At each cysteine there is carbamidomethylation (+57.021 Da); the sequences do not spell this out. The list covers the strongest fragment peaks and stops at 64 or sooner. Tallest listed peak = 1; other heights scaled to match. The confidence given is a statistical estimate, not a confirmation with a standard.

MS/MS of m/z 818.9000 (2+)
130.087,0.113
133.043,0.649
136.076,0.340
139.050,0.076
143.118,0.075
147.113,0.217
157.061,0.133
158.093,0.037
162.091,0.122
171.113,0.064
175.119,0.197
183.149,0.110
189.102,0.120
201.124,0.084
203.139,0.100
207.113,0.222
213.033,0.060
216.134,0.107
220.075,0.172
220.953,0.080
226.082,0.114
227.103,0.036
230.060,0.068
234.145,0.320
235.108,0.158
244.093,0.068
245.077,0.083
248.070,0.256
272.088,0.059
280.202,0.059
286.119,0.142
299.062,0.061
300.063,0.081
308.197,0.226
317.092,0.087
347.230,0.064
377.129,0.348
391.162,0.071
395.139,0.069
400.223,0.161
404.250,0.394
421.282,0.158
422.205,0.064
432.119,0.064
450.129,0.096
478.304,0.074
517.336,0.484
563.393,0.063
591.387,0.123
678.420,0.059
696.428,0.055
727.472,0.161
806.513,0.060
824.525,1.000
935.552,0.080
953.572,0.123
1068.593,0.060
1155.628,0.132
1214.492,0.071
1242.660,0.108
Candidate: FSCSSDEPPILGLSK
Estimated probability: 99%
Other possibilities: none close
Mods: only the fixed ones
Theoretical neutral mass: 1635.7814 Da
Precursor mass error: +2.5 ppm
Matched intensity: 71%
Bond coverage: 12 of 14
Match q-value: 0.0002
Source protein: Galectin-3-binding protein (LGALS3BP, A0A3Q2I8H8)
Location: 476-490
Protein's organism: Equus caballus
Order not fixed by the main ion series: F1-S2, P9-I10
Ion assignments: y1-17 = 130.087, C(cam) immonium = 133.043, int LG-28 = 143.118, y1 = 147.113, int LG = 171.113, int LS = 201.124, a2 = 207.113, y2-18 = 216.134, int SC-28 = 220.075, int EP = 227.103, int SC-18 = 230.060, y2 = 234.145, b2 = 235.108, int DE = 245.077, int SC = 248.070, int PPI = 308.197, y3 = 347.230, b3-18 = 377.129, b3 = 395.139, y4 = 404.250, int PPIL = 421.282, int CSSD = 450.129, int PPILG = 478.304, y5 = 517.336, int PPILGL = 591.387, y7 = 727.472, y8-18 = 806.513, y8 = 824.525, y9-18 = 935.552, y9 = 953.572, y10 = 1068.593, y11 = 1155.628, y12 = 1242.660

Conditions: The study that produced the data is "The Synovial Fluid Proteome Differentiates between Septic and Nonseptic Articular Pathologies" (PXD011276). The analysed material came from Equus caballus. Sample conditions: material: synovial fluid; health: healthy; collection: post mortem, abattoir; extract: ProteoMiner low-abundance protein enrichment, on-bead tryptic digest. The peptides come from proteins digested with trypsin. Measured on Q Exactive.